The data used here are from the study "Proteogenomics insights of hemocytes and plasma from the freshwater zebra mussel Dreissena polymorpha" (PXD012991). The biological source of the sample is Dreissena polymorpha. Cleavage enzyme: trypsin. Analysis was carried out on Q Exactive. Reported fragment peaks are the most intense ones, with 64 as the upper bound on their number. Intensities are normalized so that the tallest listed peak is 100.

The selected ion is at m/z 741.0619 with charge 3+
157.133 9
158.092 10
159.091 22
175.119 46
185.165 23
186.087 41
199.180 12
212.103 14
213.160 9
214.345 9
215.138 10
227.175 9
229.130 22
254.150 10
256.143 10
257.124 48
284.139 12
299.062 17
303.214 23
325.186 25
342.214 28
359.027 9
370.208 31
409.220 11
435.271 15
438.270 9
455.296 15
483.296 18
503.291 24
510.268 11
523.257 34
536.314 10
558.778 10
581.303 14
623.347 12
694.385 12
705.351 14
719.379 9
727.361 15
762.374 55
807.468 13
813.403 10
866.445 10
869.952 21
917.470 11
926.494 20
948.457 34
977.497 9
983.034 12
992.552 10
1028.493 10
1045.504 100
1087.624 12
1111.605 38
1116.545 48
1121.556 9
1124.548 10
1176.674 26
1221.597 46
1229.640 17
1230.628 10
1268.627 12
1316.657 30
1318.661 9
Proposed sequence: GGAALLITAHSIAPWGSDAEKR
Chance of being right: 0.99
Share of listed intensity explained: 69% | Cleavages seen: 16 of 21 | Protein's organism: Dreissena polymorpha
Fragment matches: a3 = 158.09 | imm. W = 159.09 | y1 = 175.12 | b3 = 186.09 | internal-LL-CO = 199.18 | internal-IT = 215.14 | internal-LL = 227.18 | a4 = 229.13 | internal-PW-CO = 256.14 | b4 = 257.12 | internal-PW = 284.14 | y2 = 303.21 | a5 = 342.21 | b5 = 370.21 | internal-AHSI = 409.22 | a6 = 455.30 | b6 = 483.30 | y4 = 503.29 | y9 2+ = 523.26 | y10 2+ = 558.78 | y6 = 705.35 | y13 2+ = 727.36 | y7 = 762.37 | y15 2+ = 813.40 | y16 2+ = 869.95 | y17 2+ = 926.49 | y8 = 948.46 | y18 2+ = 983.03 | b11 = 992.55 | y9-NH3 = 1028.49 | y9 = 1045.50 | b12-H2O = 1087.62 | y10 = 1116.55 | b13 = 1176.67 | y11 = 1229.64 | y12 = 1316.66